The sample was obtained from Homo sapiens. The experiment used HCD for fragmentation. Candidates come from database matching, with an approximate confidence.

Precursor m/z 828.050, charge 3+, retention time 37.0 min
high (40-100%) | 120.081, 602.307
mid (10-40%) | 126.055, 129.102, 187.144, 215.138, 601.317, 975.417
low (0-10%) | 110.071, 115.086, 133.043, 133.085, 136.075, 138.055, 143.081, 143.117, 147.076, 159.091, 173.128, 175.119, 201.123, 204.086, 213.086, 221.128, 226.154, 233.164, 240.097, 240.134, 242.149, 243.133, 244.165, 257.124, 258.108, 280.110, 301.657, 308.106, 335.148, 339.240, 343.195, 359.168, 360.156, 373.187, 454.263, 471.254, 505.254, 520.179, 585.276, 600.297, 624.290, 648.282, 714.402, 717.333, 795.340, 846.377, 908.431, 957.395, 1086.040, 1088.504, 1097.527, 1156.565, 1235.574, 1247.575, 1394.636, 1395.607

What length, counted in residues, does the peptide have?
It contains 20 residues.

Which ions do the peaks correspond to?
175.119 -> y1, 335.148 -> y2, 505.254 -> y4, 602.307 -> y5, 301.657 -> y5++, 717.333 -> y6, 359.168 -> y6++, 846.377 -> y7, 975.417 -> y8, 1088.504 -> y9, 1235.574 -> y10, 1395.607 -> y11, 215.138 -> b2, 343.195 -> b3, 471.254 -> b4, 600.297 -> b5, 1247.575 -> b10, 624.290 -> b10++, 1394.636 -> b11, 585.276 -> y5-NH3, 187.144 -> a2, 213.086 -> int PD, 226.154 -> int KP, 240.097 -> int QE-H2O, 242.149 -> int LQ, 243.133 -> int LE, 257.124 -> int QQ, 258.108 -> int QE, 280.110 -> int FC(+57.02)-CO, 308.106 -> int FC(+57.02), 360.156 -> int PDF, 120.081 -> Imm-F, 133.043 -> Imm-C(cam)

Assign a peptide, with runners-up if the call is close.
- TLQQEKPDFC(+57.02)FLEEDPGIC(+57.02)R | very high

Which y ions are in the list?
y1, y2, y4, y5, y6, y7, y8, y9, y10 and y11.